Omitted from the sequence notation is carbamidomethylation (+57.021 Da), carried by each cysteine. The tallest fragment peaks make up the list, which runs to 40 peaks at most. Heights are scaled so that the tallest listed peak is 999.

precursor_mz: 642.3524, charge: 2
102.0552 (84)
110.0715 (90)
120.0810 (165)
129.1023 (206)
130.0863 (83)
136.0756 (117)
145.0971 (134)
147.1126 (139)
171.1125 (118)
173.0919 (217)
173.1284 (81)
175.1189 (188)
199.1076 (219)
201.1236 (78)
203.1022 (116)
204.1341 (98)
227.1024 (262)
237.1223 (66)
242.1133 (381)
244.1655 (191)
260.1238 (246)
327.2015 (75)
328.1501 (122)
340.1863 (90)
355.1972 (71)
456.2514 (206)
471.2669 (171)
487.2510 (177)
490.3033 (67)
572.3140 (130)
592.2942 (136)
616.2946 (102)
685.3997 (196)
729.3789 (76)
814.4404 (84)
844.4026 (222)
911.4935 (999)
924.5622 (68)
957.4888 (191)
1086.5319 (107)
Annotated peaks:
ion	m/z
y1	175.1189
y4	471.2669
y5	572.3140
y6	685.3997
y7	814.4404
y8	911.4935
y8²⁺	456.2514
b2	173.0919
b3	260.1238
b3-H2O	242.1133
b4-H2O	355.1972
a2	145.0971
SL-CO internal	173.1284
SL internal	201.1236
PE internal	227.1024
LPE internal	340.1863
imm(E)	102.0552
Candidate: TASLPELTPAQR
Match confidence: firm
Calculated mass: 1282.6881 Da; Share of listed intensity explained: 55%; Bonds covered: 8 of 11; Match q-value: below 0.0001; Protein: COP9 constitutive photomorphogenic homolog subunit 7A (cops7a, F6PBL6); Order not shown by the fragments: T1-A2, P9-Q11
Probably co-isolated: TPELDIEGPEGK (2+), giving y1 147.1126, b2 199.1076, y2 204.1341, b3 328.1501, y5 487.2510, y6 616.2946, y7 729.3789, y8 844.4026, y9 957.4888, y10 1086.5319

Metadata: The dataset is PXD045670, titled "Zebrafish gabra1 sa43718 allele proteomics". Biological source: Danio rerio. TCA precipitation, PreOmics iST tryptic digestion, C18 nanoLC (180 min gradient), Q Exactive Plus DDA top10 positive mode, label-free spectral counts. Sample conditions: material: whole brain homogenate. Proteolytic enzyme: trypsin.